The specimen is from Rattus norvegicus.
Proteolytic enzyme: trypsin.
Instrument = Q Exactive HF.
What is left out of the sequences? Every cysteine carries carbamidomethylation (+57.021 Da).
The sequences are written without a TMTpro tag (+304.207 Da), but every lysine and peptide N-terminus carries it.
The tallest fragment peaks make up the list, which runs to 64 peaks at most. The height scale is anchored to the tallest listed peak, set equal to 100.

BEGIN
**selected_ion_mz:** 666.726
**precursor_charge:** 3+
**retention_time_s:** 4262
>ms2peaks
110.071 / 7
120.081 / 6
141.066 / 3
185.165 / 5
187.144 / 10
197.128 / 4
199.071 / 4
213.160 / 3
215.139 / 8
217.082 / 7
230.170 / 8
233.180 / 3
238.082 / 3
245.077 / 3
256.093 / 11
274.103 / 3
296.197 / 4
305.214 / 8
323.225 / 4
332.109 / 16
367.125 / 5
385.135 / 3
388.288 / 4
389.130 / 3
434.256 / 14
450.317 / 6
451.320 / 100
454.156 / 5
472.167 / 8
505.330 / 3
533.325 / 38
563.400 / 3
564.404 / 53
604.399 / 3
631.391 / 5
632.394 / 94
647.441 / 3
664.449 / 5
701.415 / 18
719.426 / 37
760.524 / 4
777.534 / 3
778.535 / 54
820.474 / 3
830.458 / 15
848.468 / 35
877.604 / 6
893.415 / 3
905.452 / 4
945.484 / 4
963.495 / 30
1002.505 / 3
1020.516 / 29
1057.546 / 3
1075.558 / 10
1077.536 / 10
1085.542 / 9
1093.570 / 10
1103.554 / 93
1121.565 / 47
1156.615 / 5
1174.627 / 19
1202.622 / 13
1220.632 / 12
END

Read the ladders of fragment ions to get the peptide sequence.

The 3+ precursor at m/z 666.726 corresponds to a neutral mass of 1997.156 Da.

Beginning at water plus a proton (19.018), read the y ions from the C-terminus:
y1 451.320: +432.302 = K(+304.21)
y2 564.404: +113.084 = L/I
y4 778.535: +214.131 = a mass that would fit L/I + T
y5 877.604: +99.069 = V
Subtract the last y ion from the whole peptide (MH+): 1120.56 = a gap of unknown composition

b-ion ladder, read starting at the N-terminus, from a single proton (1.007):
b1 434.256: +433.249 = E with the terminal +304.21
b2 533.325: +99.069 = V
b3 632.394: +99.069 = V
b4 719.426: +87.032 = S
b5 848.468: +129.042 = E
b6 963.495: +115.027 = D
b7 1020.516: +57.021 = G
b8 1121.565: +101.049 = T
b9 1220.632: +99.067 = V

These singly charged ions give only part of the sequence: EVVSEDGTV<gap 214.131>LK. I and L are not distinguished.

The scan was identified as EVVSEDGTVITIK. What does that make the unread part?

IT weighs 214.132, for the gap of 214.131.
The whole peptide comes to 1997.154 Da, against 1997.156 measured.

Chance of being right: 99%
What each peak is: int. VI-CO (185.17); int. IT-CO (187.14); int. IT-H2O (197.13); int. SE-H2O (199.07); int. VI (213.16); int. IT (215.14); int. SE (217.08); int. ED (245.08); int. DGT-H2O (256.09); int. DGT (274.10); cleaved tag (305.21); int. SED (332.11); int. SEDG (389.13); b1 (434.26); y1 (451.32); a2 (505.33); b2 (533.33); y2 (564.40); a3 (604.40); b3 (632.39); y3-H2O (647.44); b4-H2O (701.42); b4 (719.43); y4-H2O (760.52); y4 (778.54); a5 (820.47); b5-H2O (830.46); b5 (848.47); y5 (877.60); b6-H2O (945.48); b6 (963.50); b7-H2O (1002.51); b7 (1020.52); a8 (1093.57); b8-H2O (1103.55); b8 (1121.57); b9-H2O (1202.62); b9 (1220.63)